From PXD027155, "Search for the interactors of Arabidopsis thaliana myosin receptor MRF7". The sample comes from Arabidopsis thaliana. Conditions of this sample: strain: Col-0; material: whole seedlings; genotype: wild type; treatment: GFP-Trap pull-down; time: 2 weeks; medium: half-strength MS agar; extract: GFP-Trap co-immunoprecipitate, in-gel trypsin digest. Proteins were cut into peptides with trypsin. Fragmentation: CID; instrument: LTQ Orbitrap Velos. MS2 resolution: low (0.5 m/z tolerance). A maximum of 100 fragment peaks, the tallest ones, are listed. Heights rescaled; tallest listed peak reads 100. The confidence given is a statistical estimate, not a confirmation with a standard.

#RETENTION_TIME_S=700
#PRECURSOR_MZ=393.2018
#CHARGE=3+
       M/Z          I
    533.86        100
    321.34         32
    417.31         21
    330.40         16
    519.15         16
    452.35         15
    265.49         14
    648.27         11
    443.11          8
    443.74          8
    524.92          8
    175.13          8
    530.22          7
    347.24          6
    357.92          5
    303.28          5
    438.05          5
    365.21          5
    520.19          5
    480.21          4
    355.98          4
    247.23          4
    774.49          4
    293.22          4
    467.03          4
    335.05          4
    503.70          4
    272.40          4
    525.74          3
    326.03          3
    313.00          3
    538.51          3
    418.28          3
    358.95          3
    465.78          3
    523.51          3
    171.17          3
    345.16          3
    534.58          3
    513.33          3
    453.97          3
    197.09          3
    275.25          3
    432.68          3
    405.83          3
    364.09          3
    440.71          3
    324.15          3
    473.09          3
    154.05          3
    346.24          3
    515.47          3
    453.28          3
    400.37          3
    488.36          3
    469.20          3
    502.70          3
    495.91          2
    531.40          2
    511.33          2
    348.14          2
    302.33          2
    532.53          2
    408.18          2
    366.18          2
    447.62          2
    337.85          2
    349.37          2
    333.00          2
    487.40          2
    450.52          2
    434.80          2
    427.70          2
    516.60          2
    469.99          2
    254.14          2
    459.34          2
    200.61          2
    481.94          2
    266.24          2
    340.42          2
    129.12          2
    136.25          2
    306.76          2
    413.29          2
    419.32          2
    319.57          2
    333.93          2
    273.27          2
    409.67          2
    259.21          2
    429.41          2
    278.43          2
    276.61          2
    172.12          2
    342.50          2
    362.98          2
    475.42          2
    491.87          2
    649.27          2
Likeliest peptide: KSSVQESEQR (fairly confident, 90%)
Calculated mass: 1176.5735 Da
Precursor error: +8.6 ppm
Backbone bonds with an ion: 3 of 9
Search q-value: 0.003
Measured neutral mass: 1176.584 Da
Ion assignments: 175.13 y1, 519.15 y4, 648.27 y5, 530.22 b5, 265.49 b5 2+, 330.40 b6 2+, 321.34 b6-H2O 2+, 520.19 y4 13C, 531.40 b5 13C, 649.27 y5 13C